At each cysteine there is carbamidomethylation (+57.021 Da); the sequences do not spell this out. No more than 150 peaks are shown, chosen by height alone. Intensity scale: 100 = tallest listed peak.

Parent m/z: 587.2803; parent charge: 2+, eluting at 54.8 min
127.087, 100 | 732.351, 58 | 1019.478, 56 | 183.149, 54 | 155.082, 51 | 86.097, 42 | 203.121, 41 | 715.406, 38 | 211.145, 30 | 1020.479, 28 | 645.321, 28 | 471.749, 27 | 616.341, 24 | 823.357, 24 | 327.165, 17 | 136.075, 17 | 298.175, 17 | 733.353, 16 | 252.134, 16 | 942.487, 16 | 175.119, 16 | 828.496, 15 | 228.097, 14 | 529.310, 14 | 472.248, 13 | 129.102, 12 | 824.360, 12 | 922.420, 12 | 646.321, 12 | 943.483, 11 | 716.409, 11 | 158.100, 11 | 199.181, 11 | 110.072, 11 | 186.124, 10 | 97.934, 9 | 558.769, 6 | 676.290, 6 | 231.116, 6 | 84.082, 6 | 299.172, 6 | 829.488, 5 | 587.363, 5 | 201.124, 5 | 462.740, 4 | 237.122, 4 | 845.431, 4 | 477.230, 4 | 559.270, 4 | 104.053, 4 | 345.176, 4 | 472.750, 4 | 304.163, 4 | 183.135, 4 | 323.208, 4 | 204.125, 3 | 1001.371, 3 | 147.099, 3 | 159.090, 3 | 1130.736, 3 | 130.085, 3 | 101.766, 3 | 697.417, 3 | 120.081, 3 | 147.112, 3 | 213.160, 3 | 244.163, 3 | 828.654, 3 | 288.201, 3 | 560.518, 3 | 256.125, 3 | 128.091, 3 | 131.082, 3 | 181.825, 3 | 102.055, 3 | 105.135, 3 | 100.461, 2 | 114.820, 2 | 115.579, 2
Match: GPPVFNEEER
Confidence: 99%
Modified residues: none; Molecular formula: C51H76N14O18; Bonds covered: 7 of 9; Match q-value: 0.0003; Source protein: ethanolamine-phosphate cytidylyltransferase (NEMVEDRAFT_v1g175500, A7SY83); Taxon: Nematostella vectensis; Stretches of unproven order: N6-E8
Annotation: y1 (175.119); y2 (304.163); y5 (676.290); y6 (823.357); y7 (922.420); y8 (1019.478); y9++ (558.769); b2 (155.082); b3 (252.134); a2 (127.087); imm. E (102.055); imm. F (120.081); a2 isotope (128.091); y9++ isotope (559.270); y6 isotope (824.360); y8 isotope (1020.479)

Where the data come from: Origin (species): Nematostella vectensis. Digested with trypsin. The instrument was Q Exactive, and the fragmentation method was HCD.